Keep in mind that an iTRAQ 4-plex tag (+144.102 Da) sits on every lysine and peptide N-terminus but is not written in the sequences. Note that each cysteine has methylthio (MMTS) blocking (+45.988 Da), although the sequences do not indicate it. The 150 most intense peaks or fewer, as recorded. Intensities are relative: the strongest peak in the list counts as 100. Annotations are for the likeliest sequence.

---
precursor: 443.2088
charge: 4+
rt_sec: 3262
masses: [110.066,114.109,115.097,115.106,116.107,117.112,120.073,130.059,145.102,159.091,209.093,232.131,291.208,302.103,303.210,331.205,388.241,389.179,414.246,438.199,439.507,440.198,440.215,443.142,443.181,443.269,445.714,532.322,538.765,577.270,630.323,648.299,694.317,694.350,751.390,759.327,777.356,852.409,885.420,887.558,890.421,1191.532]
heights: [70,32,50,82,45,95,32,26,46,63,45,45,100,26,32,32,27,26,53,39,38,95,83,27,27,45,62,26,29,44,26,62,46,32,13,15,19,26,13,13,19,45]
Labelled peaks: 117.112 (tag reporter) | 440.215 (y2) | 115.106 (tag reporter) | 159.091 (immonium W) | 445.714 (y6++) | 648.299 (y4) | 414.246 (b3-H2O) | 694.317 (b5) | 116.107 (tag reporter) | 1191.532 (y8) | 577.270 (y3) | 303.210 (a2) | 331.205 (b2) | 114.109 (tag reporter) | 538.765 (y7++) | 389.179 (y5++) | 630.323 (b5-CH4SO) | 777.356 (y5) | 890.421 (y6) | 759.327 (y5-H2O)
Putative peptide: SVTM(+15.99)DWLEAHCK (99%)
Modifications: oxidation on M4
Theoretical neutral mass: 1768.8190 Da
Intensity explained: 51%
Cleavages seen: 8 of 11
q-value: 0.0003
Order taken from the database: S1-V2, T3-M4, C11-K12

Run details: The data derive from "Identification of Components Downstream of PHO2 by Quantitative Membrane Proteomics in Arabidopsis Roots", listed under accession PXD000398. Sample from Arabidopsis thaliana. Digestion of the proteins employed trypsin. MS used: TripleTOF 5600.